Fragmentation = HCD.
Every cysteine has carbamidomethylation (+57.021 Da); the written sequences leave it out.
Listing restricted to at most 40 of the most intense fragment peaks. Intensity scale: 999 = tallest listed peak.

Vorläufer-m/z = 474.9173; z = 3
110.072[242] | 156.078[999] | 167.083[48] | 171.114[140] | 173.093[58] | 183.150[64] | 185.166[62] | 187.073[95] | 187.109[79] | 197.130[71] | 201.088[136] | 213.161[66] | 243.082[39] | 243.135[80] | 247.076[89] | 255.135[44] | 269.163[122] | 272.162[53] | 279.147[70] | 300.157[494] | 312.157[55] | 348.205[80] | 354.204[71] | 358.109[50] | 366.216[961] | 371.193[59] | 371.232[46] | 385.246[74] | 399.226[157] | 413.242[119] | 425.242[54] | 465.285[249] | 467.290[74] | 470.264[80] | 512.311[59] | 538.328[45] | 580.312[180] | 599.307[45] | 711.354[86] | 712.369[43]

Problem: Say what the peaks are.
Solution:
156.078  y1 +H
269.163  y2 +L
366.216  y3 +P
465.285  y4 +V
580.312  y5 +D
711.354  y6 +M
171.114  b2 +IG
300.157  b3 +E
413.242  b4 +I
512.311  b5 +V
348.205  y3-H2O
272.162  a3
385.246  a4
173.093  internal AE-CO
185.166  internal IV-CO
187.073  internal GE
197.130  internal VP
201.088  internal AE
213.161  internal IV
243.135  internal EI
247.076  internal MD
312.157  internal DVP
399.226  internal GEIV
425.242  internal DVPL
110.072  immonium H

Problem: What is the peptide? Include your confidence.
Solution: IGEIVAEMDVPLH, 0.99

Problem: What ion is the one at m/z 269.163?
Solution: What appears at m/z 269.163 is y2, namely the last 2 residues (LH), charge 1+.

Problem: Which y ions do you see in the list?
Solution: y1, y2, y3, y4, y5 and y6.

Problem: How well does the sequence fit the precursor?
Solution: With a calculated m/z of 474.9148, the error comes to +5.3 ppm.